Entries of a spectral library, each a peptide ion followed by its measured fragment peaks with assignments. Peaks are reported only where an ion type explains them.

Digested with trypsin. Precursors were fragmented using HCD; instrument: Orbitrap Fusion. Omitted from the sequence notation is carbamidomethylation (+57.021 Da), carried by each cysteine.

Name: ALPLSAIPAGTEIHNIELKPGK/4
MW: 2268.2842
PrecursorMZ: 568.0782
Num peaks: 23
157.133 594 a2
185.128 170 b2
280.165 115 PLS-H2O internal
298.176 298 PLS internal
301.187 999 y3
369.213 985 PLSA internal
429.281 141 y4
454.302 234 a5
464.286 92 b5-H2O
482.297 737 b5
535.298 471 y15+++
542.365 121 y5
553.333 146 b6
671.407 130 y6
718.399 378 y13++
753.916 282 y14++
754.417 284 y14++ iso1
784.491 89 y7
793.438 110 y15-H2O++
793.939 133 y15-H2O++ iso1
802.442 656 y15++
898.532 135 y8
1035.590 142 y9
Conf.: 0.95